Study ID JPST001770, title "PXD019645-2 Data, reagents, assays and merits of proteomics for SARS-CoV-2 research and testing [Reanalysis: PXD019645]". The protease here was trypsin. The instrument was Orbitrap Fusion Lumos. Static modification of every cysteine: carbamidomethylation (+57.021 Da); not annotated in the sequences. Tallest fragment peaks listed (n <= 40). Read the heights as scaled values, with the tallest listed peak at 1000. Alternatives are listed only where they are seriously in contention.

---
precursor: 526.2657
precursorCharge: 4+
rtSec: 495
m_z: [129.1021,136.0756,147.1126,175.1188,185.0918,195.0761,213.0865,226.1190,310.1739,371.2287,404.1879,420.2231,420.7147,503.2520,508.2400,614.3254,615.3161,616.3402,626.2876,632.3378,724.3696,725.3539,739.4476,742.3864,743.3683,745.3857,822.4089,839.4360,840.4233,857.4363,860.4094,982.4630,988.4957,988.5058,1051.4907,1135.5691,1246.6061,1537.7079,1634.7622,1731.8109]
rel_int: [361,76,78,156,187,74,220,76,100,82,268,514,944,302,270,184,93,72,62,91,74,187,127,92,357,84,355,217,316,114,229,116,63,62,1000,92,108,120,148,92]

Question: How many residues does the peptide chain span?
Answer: 18 residues in total.

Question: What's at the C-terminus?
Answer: That is arginine (R).

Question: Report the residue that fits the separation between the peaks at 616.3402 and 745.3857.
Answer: The two peaks differ by 129.0455; this matches glutamate (E), residue mass 129.0426.

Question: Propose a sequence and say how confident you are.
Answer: IKEPPGSEEFKDEIVNDR
Est. probability: 0.99

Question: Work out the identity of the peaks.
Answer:
y1	175.1188
b3	371.2287
y3	404.1879
y4	503.2520
y5	616.3402
y6	745.3857
y7	860.4094
y8	988.5058
y9	1135.5691
y10-H2O	1246.6061
y13	1537.7079
y14	1634.7622
y15	1731.8109

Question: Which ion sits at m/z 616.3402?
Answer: The ion at m/z 616.3402 is y5, corresponding to the last 5 residues (IVNDR), charge 1+.

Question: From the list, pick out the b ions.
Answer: b3.